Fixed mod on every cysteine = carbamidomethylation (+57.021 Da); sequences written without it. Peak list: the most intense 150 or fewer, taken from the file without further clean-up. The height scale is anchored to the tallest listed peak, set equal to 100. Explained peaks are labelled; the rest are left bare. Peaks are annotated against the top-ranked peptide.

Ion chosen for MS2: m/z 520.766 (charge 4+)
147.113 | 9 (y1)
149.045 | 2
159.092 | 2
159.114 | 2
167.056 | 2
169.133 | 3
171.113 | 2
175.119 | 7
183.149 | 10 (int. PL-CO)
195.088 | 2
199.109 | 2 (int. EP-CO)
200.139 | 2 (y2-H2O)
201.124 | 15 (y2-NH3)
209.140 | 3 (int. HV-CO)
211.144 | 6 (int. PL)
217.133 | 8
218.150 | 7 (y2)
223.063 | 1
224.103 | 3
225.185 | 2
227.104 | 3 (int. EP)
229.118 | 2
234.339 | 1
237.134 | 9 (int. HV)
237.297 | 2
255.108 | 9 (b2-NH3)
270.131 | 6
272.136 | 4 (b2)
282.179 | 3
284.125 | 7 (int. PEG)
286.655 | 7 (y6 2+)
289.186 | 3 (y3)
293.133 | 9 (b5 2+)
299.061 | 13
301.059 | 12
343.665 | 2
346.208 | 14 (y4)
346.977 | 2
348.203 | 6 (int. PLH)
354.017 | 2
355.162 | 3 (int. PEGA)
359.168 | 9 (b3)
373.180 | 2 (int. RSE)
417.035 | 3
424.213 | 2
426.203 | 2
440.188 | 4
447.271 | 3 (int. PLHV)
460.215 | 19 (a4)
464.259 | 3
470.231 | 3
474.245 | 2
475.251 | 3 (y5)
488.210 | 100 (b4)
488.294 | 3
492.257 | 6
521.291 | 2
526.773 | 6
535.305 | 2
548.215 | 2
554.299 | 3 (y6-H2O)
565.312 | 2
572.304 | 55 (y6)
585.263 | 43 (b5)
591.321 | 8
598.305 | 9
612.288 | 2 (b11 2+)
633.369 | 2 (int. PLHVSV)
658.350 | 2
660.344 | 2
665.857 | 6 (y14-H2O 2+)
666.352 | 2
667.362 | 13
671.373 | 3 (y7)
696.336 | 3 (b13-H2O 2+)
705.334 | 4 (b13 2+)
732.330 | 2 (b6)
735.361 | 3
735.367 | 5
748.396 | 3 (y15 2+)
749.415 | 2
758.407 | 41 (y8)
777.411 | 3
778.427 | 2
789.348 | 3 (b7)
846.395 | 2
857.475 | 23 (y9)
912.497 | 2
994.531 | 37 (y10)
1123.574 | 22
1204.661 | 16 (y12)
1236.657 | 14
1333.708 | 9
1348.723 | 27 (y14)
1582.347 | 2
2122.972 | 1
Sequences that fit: {"DRSEPFGSPLHVSVPEGAAK": "99%"}
Mods: none
Elemental formula: C91H142N26O30
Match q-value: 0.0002
Protein match: Leukotriene A(4) hydrolase (BJF96_g2708, A0A2J8CB68)
Species: Verticillium dahliae
Neutral mass: 2079.035 Da
Order not shown by the fragments: D1-R2, P9-L10

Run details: The analysed material came from Verticillium dahliae JR2. Recorded for this sample: strain: JR2; material: mycelium; medium: simulated xylem medium; time: 2 days; extract: GFP pull-down eluate. Enzyme: trypsin. Acquisition was done on Q Exactive HF. Where isotope peaks gave a fragment's charge, it was converted to its singly charged m/z.